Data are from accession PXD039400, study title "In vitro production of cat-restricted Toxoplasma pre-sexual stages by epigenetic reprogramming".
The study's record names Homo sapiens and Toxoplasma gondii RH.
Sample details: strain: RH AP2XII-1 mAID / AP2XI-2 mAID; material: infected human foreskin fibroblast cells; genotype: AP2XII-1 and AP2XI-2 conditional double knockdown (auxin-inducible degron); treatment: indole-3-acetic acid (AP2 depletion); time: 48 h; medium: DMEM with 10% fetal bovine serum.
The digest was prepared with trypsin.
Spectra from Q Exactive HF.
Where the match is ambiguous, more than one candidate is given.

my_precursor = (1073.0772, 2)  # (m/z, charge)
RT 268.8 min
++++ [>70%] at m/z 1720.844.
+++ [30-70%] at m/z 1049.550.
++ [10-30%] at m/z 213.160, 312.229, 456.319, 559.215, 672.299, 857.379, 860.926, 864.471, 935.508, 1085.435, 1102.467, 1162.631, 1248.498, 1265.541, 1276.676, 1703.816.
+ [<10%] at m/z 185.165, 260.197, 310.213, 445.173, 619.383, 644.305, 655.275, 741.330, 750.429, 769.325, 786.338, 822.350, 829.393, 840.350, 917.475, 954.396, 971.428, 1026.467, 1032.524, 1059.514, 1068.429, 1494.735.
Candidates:
* LVVLPEW(diox)NINANMYPVLK (0.90)
Mods: dioxidation on W7
Elemental formula: C100H157N23O27S
Precursor mass error: +2.7 ppm
Explained intensity: 73%
Cleavages seen: 13 of 17
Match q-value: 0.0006
Observed mass: 2144.140 Da
Stretches of unproven order: L1-V2, P5-E6, P15-V16, L17-K18
Marked peaks: 185.165: a2, 213.160: b2, 260.197: y2, 310.213: int VLP, 312.229: b3, 445.173: int PEW(diox), 456.319: y4, 559.215: int PEW(diox)N, 619.383: y5, 672.299: int PEW(diox)NI, 750.429: y6, 860.926: y14++, 864.471: y7, 917.475: y15++, 935.508: y8, 1032.524: y9-NH3, 1049.550: y9, 1162.631: y10, 1276.676: y11, 1494.735: y12, 1703.816: y14-NH3, 1720.844: y14